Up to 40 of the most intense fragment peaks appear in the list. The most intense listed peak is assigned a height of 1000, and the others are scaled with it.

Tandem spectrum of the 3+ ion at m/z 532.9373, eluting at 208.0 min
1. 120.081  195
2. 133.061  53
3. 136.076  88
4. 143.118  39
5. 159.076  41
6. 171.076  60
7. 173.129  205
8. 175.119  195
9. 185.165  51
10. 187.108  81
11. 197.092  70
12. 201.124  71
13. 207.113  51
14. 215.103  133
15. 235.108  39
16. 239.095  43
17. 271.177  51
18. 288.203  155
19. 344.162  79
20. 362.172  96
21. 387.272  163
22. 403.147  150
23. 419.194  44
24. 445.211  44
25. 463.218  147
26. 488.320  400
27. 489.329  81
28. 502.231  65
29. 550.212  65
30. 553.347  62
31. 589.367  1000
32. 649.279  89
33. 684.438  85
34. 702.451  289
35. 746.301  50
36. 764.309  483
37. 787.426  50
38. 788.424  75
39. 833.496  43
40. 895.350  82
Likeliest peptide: [Delta:H(2)C(2)]-TSFTGEDMLTTVLR (90%)
Mods: an acetaldehyde adduct on the N-terminus | Precursor mass error: +2.2 ppm | Cleavages seen: 11 of 13
Peak annotations:
m/z 175.119: y_1+
m/z 288.203: y_2+
m/z 387.272: y_3+
m/z 488.320: y_4+
m/z 589.367: y_5+
m/z 702.451: y_6+
m/z 833.496: y_7+
m/z 215.103: b_2+
m/z 362.172: b_3+
m/z 463.218: b_4+
m/z 649.279: b_6+
m/z 764.309: b_7+
m/z 895.350: b_8+
m/z 271.177: y_2-NH3+
m/z 684.438: y_6-H2O+
m/z 197.092: b_2-H2O+
m/z 344.162: b_3-H2O+
m/z 445.211: b_4-H2O+
m/z 502.231: b_5-H2O+
m/z 746.301: b_7-H2O+
m/z 187.108: a_2+
m/z 159.076: int TG
m/z 173.129: int TV-CO
m/z 201.124: int TV
m/z 207.113: int SF-CO
m/z 235.108: int SF
m/z 403.147: int TGED
m/z 120.081: imm. F

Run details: The sample: organism: Synechococcus; treatment: cyanophage infection. The proteins were cleaved with trypsin. Instrument used: Q Exactive. Fragmentation used: HCD.